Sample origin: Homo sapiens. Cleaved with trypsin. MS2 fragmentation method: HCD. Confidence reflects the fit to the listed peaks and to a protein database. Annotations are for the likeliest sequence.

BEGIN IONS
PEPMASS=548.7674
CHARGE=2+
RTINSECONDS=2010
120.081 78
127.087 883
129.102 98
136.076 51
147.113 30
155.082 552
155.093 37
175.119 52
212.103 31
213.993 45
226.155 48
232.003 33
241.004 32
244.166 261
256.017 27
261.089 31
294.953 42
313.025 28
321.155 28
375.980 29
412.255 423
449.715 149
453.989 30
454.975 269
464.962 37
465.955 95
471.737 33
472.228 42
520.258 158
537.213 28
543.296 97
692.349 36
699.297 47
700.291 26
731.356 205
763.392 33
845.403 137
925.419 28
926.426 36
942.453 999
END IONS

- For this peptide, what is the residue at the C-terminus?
  Lysine, written K.

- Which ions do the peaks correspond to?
  147.11 is y1 +K, 244.17 is y2 +P, 412.26 is y4 +PA, 543.30 is y5 +M, 731.36 is y7 +GM, 845.40 is y8 +N, 942.45 is y9 +P, 520.26 is y10++ +P, 155.08 is b2 +GP, 129.10 is y1-H2O, 226.16 is y2-H2O, 537.21 is b6-NH3, 127.09 is a2, 212.10 is int. PN

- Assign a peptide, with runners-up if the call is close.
  GPPNGMMPAPK (99%)

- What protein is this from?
  E3 SUMO-protein ligase CBX4 (CBX4, O00257), residues 228 to 238.

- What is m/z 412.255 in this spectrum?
  That peak, m/z 412.255, is y4: the last 4 residues (PAPK), charge 1+.

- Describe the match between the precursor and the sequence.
  The mass error is -0.3 ppm, as the calculated m/z is 548.7675.

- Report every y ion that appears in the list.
  y1, y2, y4, y5, y7, y8, y9 and y10.